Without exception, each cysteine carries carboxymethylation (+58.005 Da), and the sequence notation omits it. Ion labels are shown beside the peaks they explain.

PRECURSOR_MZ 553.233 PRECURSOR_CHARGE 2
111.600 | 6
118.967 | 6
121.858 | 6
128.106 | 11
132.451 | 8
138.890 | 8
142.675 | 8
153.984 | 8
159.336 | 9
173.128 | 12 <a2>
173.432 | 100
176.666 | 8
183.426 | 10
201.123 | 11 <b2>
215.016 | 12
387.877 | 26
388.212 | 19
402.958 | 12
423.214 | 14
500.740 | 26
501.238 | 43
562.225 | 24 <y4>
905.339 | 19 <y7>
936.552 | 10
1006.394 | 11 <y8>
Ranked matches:
1. VTNDNPECR (prob. 90%)
Modifications: only the fixed ones
Formula: C42H68N14O19S
Theoretical neutral mass: 1104.4506 Da
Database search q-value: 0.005
Protein's organism: Mus musculus
Measured neutral mass: 1104.451 Da

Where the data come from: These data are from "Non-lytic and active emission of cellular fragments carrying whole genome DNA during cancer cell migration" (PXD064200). The sample derives from Mus musculus. The protein sample was treated with trypsin for digestion. Spectra from Orbitrap Fusion.